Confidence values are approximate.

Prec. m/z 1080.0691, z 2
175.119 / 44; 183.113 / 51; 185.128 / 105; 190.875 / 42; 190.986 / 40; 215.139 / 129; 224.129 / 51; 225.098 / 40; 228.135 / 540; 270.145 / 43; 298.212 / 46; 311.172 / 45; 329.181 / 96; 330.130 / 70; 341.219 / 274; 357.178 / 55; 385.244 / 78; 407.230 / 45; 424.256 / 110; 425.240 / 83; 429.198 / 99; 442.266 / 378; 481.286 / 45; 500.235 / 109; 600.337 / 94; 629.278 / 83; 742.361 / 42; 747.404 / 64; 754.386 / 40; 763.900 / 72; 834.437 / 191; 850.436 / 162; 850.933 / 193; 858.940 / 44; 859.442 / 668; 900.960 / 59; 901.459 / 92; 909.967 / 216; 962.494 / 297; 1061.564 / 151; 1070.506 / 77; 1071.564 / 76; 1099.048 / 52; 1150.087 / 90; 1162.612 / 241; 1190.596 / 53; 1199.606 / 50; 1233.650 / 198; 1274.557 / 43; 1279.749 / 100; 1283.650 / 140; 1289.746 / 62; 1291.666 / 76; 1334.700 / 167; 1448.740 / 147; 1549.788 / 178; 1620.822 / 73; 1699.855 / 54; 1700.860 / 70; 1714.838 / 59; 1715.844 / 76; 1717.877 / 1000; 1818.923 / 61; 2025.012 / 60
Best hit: LNITPATNTATVQSFSQSLR[Label:13C(6)15N(4)] (prob. 99%)
Formula: C86[13C]6H153N23[15N]4O32
Theoretical neutral mass: 2158.1258 Da
Precursor mass error: -1.0 ppm
Bond coverage: 17 of 19
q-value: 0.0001
Taxon: Drosophila melanogaster
Precursor neutral mass: 2158.124 Da
Order not shown by the fragments: L1-N2, S16-Q17
Labelled peaks:
| m/z | ion |
|---|---|
| 185.128 | y1 |
| 298.212 | y2 |
| 385.244 | y3 |
| 600.337 | y5 |
| 747.404 | y6 |
| 834.437 | y7 |
| 962.494 | y8 |
| 1061.564 | y9 |
| 1162.612 | y10 |
| 1233.650 | y11 |
| 1334.700 | y12 |
| 1448.740 | y13 |
| 1549.788 | y14 |
| 1620.822 | y15 |
| 1717.877 | y16 |
| 859.442 | y16++ |
| 1818.923 | y17 |
| 909.967 | y17++ |
| 228.135 | b2 |
| 341.219 | b3 |
| 442.266 | b4 |
| 1699.855 | y16-H2O |
| 1700.860 | y16-NH3 |
| 850.436 | y16-H2O++ |
| 850.933 | y16-NH3++ |
| 900.960 | y17-H2O++ |
| 901.459 | y17-NH3++ |
| 424.256 | b4-H2O |
| 425.240 | b4-NH3 |
| 1071.564 | prec-NH3++ |
| 215.139 | int(IT) |
| 270.145 | int(TPA) |
| 311.172 | int(NIT-H2O) |
| 329.181 | int(NIT) |

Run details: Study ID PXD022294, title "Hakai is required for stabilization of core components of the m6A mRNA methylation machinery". The sample analysed here came from Drosophila melanogaster. Conditions of this sample: strain: S2R+; material: cells; silac mix: Hakai knockdown (heavy) vs lacZ control knockdown (light), forward. For digestion, trypsin was used. Fragmentation was carried out by HCD, with Q Exactive Plus as the instrument.